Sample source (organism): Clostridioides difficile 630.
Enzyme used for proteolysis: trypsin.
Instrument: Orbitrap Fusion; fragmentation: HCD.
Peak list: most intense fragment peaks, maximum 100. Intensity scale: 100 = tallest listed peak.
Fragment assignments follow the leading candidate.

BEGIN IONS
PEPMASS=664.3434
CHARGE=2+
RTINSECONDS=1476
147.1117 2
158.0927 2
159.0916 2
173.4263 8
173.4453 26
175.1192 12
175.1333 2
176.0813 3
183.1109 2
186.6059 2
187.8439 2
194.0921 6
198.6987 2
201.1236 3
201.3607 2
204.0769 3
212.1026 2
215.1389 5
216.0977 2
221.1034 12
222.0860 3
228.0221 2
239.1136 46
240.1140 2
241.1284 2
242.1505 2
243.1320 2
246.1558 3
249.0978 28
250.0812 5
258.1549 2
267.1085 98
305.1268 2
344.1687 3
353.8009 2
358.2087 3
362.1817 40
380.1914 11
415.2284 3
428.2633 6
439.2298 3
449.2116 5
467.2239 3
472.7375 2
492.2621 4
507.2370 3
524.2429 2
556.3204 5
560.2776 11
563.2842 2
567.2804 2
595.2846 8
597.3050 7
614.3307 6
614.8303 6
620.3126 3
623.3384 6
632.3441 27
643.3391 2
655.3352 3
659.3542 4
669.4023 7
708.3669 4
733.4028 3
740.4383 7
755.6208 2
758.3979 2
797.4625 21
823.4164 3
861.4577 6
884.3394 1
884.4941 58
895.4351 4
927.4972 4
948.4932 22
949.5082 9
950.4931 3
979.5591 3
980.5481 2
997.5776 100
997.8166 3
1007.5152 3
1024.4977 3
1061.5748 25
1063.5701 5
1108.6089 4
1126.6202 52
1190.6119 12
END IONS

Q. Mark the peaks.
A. 175.12 y1+, 492.26 y4+, 620.31 y5+, 733.40 y6+, 861.46 y8+, 948.49 y9+, 1061.57 y10+, 1190.61 y11+, 267.11 b2+, 380.19 b3+, 467.22 b4+, 524.24 b5+, 595.28 b6+, 708.37 b7+, 158.09 y1-NH3+, 258.15 y2-CH4SO+, 305.13 y2-NH3+, 428.26 y4-CH4SO+, 556.32 y5-CH4SO+, 669.40 y6-CH4SO+, 740.44 y7-CH4SO+, 797.46 y8-CH4SO+, 884.49 y9-CH4SO+, 997.58 y10-CH4SO+, 1126.62 y11-CH4SO+, 249.10 b2-H2O+, 362.18 b3-H2O+, 449.21 b4-H2O+, 239.11 a2+, 439.23 a4+, 632.34 p-CH4SO++, 655.34 p-H2O++, 183.11 internal LS-H2O, 201.12 internal LS, 215.14 internal EL-CO, 216.10 internal SGA, 242.15 internal LQ, 243.13 internal EL, 240.11 a2+ isotope

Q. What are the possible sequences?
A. HELSGALQGLM(ox)R
P(correct): 99%
Alternatives: n/a

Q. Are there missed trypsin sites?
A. Zero.

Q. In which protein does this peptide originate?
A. Threonine--tRNA ligase (thrS, Q189B8), residues 363 to 374.